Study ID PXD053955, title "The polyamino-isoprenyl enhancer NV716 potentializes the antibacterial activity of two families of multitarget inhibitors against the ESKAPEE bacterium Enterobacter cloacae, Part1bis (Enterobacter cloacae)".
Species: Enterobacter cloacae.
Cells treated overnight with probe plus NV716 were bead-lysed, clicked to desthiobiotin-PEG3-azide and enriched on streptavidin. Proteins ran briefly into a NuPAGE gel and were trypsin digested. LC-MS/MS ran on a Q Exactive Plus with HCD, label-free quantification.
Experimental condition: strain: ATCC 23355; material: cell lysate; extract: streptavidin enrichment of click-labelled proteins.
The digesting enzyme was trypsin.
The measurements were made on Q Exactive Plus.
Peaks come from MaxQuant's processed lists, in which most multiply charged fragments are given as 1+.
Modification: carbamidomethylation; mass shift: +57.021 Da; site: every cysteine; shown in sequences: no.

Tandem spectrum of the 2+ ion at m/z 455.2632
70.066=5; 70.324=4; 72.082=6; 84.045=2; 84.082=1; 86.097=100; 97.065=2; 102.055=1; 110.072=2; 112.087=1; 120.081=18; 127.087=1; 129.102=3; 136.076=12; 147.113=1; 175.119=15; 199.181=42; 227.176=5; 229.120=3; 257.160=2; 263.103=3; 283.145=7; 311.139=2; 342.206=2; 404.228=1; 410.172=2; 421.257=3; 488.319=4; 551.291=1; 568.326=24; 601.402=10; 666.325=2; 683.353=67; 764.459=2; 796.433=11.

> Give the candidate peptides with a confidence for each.
LIDFFVR (0.99)

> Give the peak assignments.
{"72.08": "imm(V)", "86.10": "imm(L/I)", "112.09": "imm(R-NH3)", "120.08": "imm(F)", "175.12": "y1", "199.18": "a2", "227.18": "b2", "229.12": "int ID", "257.16": "y2-NH3", "263.10": "int DF", "342.21": "b3", "404.23": "y3-NH3", "410.17": "int DFF", "421.26": "y3", "568.33": "y4", "666.33": "y5-NH3", "683.35": "y5", "796.43": "y6"}

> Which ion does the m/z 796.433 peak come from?
m/z 796.433 is identified as y6, representing the last 6 residues (IDFFVR), charge 1+.

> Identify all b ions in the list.
b2 and b3.